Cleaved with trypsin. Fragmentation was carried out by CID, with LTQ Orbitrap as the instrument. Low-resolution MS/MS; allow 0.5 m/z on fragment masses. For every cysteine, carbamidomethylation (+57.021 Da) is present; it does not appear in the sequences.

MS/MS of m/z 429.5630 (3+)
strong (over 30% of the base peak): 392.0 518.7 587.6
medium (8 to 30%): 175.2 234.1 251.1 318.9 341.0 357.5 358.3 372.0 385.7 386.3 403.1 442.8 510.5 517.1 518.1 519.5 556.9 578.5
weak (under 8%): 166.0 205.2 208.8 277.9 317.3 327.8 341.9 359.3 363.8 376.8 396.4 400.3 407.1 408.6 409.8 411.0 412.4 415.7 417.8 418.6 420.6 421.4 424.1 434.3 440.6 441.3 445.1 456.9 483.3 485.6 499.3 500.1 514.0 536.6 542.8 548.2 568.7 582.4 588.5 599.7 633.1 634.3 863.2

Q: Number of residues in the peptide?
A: Peptide length = 10 residues.

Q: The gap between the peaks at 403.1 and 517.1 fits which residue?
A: Delta = 114.0; match: asparagine (N) (residue mass 114.0).

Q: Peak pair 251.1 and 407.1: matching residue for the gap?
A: The peaks are 156.0 apart, matching arginine (R) with residue mass 156.1.

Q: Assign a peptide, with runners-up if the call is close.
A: IHRPEHNLDR
Certainty: almost certain

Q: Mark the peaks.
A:
ion	m/z
y1	175.2
b2	251.1
b6^2+	385.7
y9^3+ or y6^2+	392.0
y3	403.1
b3	407.1
y7^2+	440.6
b7^2+	442.8
y4	517.1
y8^2+	518.7
b9^2+	556.9
y9^2+	587.6